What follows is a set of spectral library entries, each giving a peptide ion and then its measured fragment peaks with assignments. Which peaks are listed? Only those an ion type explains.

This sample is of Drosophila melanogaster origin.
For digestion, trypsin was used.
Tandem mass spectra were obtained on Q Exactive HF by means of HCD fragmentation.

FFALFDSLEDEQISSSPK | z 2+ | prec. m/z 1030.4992
147.1131 6 y1
233.1649 3 LF-CO internal
244.1654 19 y2
261.1597 4 LF internal
267.1494 48 a2
295.1444 77 b2
331.1994 6 y3
332.1976 18 FAL internal
366.1811 100 b3
418.2244 3 y4
451.2721 13 a4
479.2651 4 b4
505.2625 32 y5
618.3481 7 y6
746.3991 13 y7
875.4476 20 y8
990.4693 16 y9
1101.4996 5 y10-H2O
1119.5132 35 y10
1232.5994 20 y11
1434.6631 47 y13
1581.7310 37 y14
1765.8503 6 y16
How sure: 99%

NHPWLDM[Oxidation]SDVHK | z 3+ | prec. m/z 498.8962
110.0716 92 Imm-H
129.1022 36 y1-H2O
130.0866 12 y1-NH3
147.1124 41 y1
224.1153 10 a2
235.0824 92 b2-NH3
252.1088 100 b2
266.1600 8 y2-H2O
284.1723 28 y2
349.1609 9 b3
383.2372 19 y3
512.2494 25 PWLD internal
535.2411 31 b4
585.3051 33 y5
763.3515 10 b6
847.3645 10 y7
How sure: 99%